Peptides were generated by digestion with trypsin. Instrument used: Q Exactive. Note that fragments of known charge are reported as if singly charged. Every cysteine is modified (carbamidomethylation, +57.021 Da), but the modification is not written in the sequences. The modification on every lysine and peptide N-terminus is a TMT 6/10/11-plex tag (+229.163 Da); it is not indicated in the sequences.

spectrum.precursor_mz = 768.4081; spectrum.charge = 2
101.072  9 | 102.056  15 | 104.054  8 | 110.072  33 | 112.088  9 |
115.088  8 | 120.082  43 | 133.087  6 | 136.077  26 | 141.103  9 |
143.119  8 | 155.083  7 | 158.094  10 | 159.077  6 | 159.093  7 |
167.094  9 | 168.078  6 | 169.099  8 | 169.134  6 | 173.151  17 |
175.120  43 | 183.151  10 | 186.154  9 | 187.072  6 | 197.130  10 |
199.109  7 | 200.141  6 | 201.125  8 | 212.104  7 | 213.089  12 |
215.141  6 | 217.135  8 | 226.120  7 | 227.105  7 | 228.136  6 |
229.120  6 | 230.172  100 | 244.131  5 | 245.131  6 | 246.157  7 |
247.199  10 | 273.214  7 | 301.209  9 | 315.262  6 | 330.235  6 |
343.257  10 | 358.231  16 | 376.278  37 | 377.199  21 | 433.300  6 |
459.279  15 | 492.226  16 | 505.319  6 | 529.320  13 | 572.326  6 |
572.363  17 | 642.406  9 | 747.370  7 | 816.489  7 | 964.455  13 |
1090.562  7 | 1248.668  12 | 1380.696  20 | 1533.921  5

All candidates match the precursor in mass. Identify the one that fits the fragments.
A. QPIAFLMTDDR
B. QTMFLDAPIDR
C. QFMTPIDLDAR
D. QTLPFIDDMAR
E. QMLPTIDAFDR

The answer is D.

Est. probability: 0.99
Assignments: imm Q = 101.072; imm M = 104.054; imm R-NH3 = 112.088; imm F = 120.082; y1-NH3 = 158.094; y1 = 175.120; tag ion = 230.172; y2 = 246.157; a1 = 330.235; b1 = 358.231; y3 = 377.199; b2 = 459.279; y4 = 492.226; b3 = 572.363; b5 = 816.489; y8 = 964.455